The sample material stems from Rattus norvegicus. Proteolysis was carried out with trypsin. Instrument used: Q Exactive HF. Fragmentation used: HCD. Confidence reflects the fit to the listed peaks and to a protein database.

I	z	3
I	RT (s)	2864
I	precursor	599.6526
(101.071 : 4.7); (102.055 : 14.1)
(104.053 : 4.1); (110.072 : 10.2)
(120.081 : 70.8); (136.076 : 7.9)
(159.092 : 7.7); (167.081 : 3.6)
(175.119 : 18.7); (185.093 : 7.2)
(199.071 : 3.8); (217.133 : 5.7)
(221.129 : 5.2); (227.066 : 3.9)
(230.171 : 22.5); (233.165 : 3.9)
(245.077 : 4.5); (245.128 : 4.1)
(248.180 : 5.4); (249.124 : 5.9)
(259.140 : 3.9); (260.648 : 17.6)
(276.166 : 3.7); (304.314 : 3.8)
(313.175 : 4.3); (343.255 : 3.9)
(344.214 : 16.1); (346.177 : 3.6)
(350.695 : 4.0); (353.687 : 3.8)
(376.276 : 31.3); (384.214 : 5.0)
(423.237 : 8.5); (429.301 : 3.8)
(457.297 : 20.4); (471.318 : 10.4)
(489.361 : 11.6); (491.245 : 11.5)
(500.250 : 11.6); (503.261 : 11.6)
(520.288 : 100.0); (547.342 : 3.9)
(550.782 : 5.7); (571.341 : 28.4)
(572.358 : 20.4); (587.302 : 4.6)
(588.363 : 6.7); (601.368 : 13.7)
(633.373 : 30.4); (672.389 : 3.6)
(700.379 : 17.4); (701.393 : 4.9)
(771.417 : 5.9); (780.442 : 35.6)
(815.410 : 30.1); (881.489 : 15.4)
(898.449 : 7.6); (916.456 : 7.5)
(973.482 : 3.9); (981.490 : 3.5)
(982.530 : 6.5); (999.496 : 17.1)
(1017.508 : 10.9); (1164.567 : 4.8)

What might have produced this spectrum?
[+229.1629]-NLNEDTTFLPFTR 99%

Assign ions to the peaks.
{"102.055": "Imm-E", "120.081": "Imm-F", "175.119": "y1", "217.133": "internal PF-28", "221.129": "internal TF-28", "227.066": "internal ED-18", "230.171": "whole tag", "245.077": "internal ED", "245.128": "internal PF", "249.124": "internal TF", "259.140": "y2-17", "260.648": "y4^2+", "276.166": "y2", "344.214": "b1", "346.177": "internal PFT", "423.237": "y3", "429.301": "a2", "457.297": "b2", "503.261": "y4-17", "520.288": "y4", "571.341": "b3", "633.373": "y5", "672.389": "a4", "700.379": "b4", "780.442": "y6", "815.410": "b5", "881.489": "y7", "898.449": "b6-18", "916.456": "b6", "982.530": "y8", "999.496": "b7-18", "1017.508": "b7", "1164.567": "b8"}

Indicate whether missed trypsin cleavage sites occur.
The peptide contains none.

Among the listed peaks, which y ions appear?
y1, y2, y3, y4, y5, y6, y7 and y8.